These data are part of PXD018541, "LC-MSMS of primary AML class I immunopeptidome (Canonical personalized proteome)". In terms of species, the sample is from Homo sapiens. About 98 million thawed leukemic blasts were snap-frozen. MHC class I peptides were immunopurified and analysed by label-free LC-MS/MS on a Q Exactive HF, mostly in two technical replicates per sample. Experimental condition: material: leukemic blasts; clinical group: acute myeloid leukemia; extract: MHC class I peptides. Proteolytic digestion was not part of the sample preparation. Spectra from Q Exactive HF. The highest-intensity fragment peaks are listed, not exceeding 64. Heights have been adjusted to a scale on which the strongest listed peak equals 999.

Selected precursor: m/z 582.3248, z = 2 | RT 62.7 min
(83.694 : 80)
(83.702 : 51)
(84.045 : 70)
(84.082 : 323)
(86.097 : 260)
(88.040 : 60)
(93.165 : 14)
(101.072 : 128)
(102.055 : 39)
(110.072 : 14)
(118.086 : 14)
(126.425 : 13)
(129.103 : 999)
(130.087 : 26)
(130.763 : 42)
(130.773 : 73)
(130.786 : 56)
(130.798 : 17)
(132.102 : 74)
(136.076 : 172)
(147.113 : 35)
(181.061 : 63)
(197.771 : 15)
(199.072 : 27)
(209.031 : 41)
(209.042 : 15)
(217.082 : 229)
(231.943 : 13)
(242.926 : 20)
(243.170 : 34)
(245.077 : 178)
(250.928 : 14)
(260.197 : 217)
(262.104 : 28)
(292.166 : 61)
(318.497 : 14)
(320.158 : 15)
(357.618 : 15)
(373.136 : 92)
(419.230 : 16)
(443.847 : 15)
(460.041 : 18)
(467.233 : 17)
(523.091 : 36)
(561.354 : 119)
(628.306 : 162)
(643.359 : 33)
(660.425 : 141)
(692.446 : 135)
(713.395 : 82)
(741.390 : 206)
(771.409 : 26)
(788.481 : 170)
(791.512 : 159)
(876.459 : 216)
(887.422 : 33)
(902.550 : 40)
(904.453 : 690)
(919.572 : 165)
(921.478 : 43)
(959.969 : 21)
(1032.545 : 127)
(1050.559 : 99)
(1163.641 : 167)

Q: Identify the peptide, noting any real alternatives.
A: DEQVRLYKL
Chance of being right: 99%

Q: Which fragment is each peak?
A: 84.045: imm. E-H2O | 84.082: imm. K-NH3 | 86.097: imm. L/I | 88.040: a1+ | 101.072: imm. Q | 102.055: imm. E | 132.102: y1+ | 136.076: imm. Y | 217.082: a2+ | 243.170: y2-NH3+ | 245.077: b2+ | 260.197: y2+ | 292.166: YK internal | 373.136: b3+ | 561.354: RLYK internal | 628.306: b5+ | 692.446: y5+ | 713.395: a6+ | 741.390: b6+ | 791.512: y6+ | 876.459: a7+ | 887.422: b7-NH3+ | 902.550: y7-NH3+ | 904.453: b7+ | 919.572: y7+ | 1032.545: b8+ | 1163.641: parent+

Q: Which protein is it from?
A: Lamin-B2 (LMNB2, Q03252), residues 268 to 276.

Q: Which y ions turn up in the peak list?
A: y1, y2, y5, y6 and y7.